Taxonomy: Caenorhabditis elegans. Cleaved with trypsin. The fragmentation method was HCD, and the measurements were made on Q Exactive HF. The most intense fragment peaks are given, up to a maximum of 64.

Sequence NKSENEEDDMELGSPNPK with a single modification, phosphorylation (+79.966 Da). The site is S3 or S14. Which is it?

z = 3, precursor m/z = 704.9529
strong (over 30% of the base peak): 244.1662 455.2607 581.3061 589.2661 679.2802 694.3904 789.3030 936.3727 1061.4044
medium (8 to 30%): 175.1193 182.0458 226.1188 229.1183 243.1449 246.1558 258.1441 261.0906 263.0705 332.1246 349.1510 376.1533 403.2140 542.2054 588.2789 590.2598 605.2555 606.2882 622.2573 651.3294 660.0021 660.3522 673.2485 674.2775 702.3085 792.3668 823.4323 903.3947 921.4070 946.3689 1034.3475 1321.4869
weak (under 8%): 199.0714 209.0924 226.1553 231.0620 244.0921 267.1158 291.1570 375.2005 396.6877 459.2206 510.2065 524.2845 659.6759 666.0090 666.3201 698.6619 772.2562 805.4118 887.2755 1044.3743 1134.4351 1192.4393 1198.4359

The site that agrees with y6 at 679.2802, y7 at 792.3668 and b9 at 1061.4044 is S14 and not S3. The modification resides on S14; written in full, NKSENEEDDMELGS(ph)PNPK.

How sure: 0.99
Annotated peaks: 226.12 = b2-NH3; 226.16 = y2-H2O; 231.06 = internal DD; 243.14 = b2; 244.09 = internal EN; 244.17 = y2; 261.09 = internal ME; 291.16 = y6-H3PO4++; 396.69 = y7++; 455.26 = y4; 459.22 = b4; 524.28 = y5-H3PO4; 581.31 = y6-H3PO4; 622.26 = y5; 679.28 = y6; 694.39 = y7-H3PO4; 702.31 = b6; 792.37 = y7; 823.43 = y8-H3PO4; 903.39 = y8-H2O; 921.41 = y8; 946.37 = b8; 1044.37 = b9-NH3; 1061.40 = b9; 1192.44 = b10; 1321.49 = b11